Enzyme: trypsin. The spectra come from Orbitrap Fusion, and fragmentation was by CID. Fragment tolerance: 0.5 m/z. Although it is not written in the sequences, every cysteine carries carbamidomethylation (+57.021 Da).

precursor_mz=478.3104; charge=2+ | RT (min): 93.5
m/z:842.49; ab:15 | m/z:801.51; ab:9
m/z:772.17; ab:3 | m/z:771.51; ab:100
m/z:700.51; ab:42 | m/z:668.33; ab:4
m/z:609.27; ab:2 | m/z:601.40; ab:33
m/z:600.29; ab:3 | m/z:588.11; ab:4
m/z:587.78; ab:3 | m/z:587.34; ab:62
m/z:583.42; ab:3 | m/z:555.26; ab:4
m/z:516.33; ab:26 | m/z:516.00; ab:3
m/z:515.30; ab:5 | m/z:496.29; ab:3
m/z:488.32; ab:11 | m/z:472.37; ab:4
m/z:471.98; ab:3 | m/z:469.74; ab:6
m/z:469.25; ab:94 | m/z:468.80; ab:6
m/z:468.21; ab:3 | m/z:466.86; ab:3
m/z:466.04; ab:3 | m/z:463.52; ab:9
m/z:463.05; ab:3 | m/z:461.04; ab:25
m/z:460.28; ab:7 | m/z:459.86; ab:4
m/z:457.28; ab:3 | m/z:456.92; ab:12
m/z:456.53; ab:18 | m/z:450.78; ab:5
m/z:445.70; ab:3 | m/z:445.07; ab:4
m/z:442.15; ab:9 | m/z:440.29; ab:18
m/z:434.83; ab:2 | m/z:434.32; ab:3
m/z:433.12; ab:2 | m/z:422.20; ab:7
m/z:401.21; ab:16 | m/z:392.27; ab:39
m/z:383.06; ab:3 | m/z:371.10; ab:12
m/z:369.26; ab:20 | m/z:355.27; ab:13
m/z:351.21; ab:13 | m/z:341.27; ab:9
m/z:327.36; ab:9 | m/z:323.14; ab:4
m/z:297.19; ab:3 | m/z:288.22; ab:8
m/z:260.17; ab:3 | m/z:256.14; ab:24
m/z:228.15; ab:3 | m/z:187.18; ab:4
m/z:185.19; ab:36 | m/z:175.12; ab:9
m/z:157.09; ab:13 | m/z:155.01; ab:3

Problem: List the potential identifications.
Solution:
* IAAVIDLLK (99%)

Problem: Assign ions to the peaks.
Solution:
260.17	y2
488.32	y4
601.40	y5
700.51	y6
351.21	y6++
771.51	y7
842.49	y8
185.19	b2
256.14	b3
355.27	b4
157.09	a2
228.15	a3
440.29	a5
469.25	prec-H2O++